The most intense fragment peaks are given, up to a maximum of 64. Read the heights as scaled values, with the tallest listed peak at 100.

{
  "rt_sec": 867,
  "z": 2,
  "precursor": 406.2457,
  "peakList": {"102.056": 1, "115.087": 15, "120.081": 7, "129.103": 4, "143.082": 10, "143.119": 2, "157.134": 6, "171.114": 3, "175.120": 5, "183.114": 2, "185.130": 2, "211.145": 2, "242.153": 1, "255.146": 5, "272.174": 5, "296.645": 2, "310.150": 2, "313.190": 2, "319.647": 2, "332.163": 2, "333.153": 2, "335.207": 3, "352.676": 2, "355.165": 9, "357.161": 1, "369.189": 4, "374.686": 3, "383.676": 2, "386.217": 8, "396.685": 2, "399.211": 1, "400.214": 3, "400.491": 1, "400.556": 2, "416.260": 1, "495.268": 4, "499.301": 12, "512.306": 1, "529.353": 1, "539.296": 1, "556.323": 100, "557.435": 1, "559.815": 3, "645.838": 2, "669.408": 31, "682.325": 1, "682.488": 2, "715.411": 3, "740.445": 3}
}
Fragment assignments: 175.120: y1+ +R | 272.174: y2+ +P | 386.217: y3+ +N | 499.301: y4+ +I | 556.323: y5+ +G | 669.408: y6+ +I | 335.207: y6++ | 740.445: y7+ +A | 143.082: b2+ +AA | 313.190: b4+ +IG | 255.146: y2-NH3+ | 369.189: y3-NH3+ | 539.296: y5-NH3+ | 115.087: a2+ | 143.119: internal IG-CO | 157.134: internal AI-CO | 171.114: internal IG | 185.130: internal AI | 242.153: internal AIG
Interpretation: AAIGINPR
Confidence: 0.99
Modifications: none; Monoisotopic mass: 810.4712 Da; Mass error: +7.0 ppm; Explained intensity: 76%; Measured neutral mass: 810.477 Da; Cleavage: one end was not made by the enzyme; Stretches of unproven order: none

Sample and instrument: Material from Desulfofundulus sp. TPOSR was analysed. Peptides were generated by digestion with trypsin. Fragmentation: HCD; instrument: Orbitrap Exploris 480.